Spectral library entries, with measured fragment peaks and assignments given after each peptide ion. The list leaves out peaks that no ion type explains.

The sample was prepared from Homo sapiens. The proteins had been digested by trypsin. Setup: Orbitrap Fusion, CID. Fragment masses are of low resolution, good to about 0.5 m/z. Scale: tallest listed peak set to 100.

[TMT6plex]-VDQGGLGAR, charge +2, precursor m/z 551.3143
175.18 9 y1+
229.18 4 y2-NH3+
286.22 6 y3-NH3+
301.26 8 a1+
329.27 10 b1+
444.28 100 b2+
445.25 24 b2+ iso1
473.41 3 y5+
530.37 17 y6+
542.49 36 precursor-H2O++
572.32 11 b3+
573.32 3 b3+ iso1
629.35 4 b4+
641.41 17 y7-NH3+
642.37 6 y7-NH3+ iso1
658.37 89 y7+
659.36 40 y7+ iso1
686.45 17 b5+
687.41 7 b5+ iso1
773.46 24 y8+
774.44 15 y8+ iso1
799.52 25 b6+
800.45 9 b6+ iso1
856.54 11 b7+
899.56 4 a8+
927.55 15 b8+
Estimated confidence: 0.99

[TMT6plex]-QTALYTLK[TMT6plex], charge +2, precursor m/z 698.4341
358.18 25 b1+
376.28 45 y1+
459.33 13 b2+
489.33 29 y2+
530.36 47 b3+
590.57 57 y3+
643.37 51 b4+
644.43 28 b4+ iso1
689.53 100 precursor-H2O++
753.51 57 y4+
754.55 29 y4+ iso1
806.36 54 b5+
807.42 16 b5+ iso1
866.66 41 y5+
867.65 18 y5+ iso1
937.65 36 y6+
938.76 17 y6+ iso1
1002.69 13 b7-H2O+
1020.62 20 b7+
1038.66 54 y7+
1039.67 41 y7+ iso1
Estimated confidence: 0.99

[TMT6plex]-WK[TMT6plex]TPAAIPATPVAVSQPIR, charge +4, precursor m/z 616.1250
385.33 47 y3+
386.27 15 y3+ iso1
483.95 71 y9++
513.35 24 y4+
557.58 48 b6++
600.10 100 y5+
601.11 46 y5+ iso1
699.53 41 y6+
748.43 69 b10++
770.21 47 y7+
846.38 46 b12++ or a3+
Estimated confidence: 0.99

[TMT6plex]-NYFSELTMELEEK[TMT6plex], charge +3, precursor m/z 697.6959
376.33 76 y1+
377.33 13 y1+ iso1
489.37 21 b2-H2O+
492.54 12 b6++
504.26 9 y6++
505.34 74 y2+
506.41 26 y2+ iso1
542.93 13 b7++
599.49 43 b8-H2O++
608.39 8 b8++
616.39 16 y3-H2O+
634.44 39 y3+
635.36 12 y3+ iso1
654.51 12 b3+
672.74 67 b9++
729.45 100 b10++
747.52 19 y4+
858.70 56 b12++
870.54 9 b5+
874.61 10 y12++
983.60 12 b6+
1084.56 16 b7+
Estimated confidence: 0.99

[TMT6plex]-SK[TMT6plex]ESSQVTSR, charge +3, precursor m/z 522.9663
175.09 15 y1+
346.19 10 y3-NH3+
402.46 54 b3++
462.27 10 y4+
516.95 86 precursor-H2O+++
553.52 100 b6++
603.02 84 b7++
626.02 20 y9++
653.57 59 b8++
688.13 36 b9-H2O++
697.11 62 b9++
764.44 18 y7+
Estimated confidence: 0.99

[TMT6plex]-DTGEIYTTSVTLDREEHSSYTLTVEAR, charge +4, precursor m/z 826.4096
575.30 31 y5+
632.44 33 b4+ or y11++
688.42 32 y6+
689.43 16 y6+ iso1
717.39 14 a5+
726.72 58 b17+++
745.47 48 b5+
746.45 28 b5+ iso1
755.74 65 b18+++
789.46 43 y7+
790.48 17 y7+ iso1
897.13 13 y15++
908.52 20 b6+
909.48 14 b6+ iso1
952.58 20 y8+
953.71 35 y16++
956.28 60 b15++
1004.36 77 y17++
1020.29 100 b16++ or b25+++
1039.57 30 y9+
1040.58 20 y9+ iso1
1053.86 30 y18++
1097.36 42 y19++
1126.56 23 y10+
1127.62 19 y10+ iso1
1147.91 23 y20++
1198.39 19 y21++
Estimated confidence: 0.99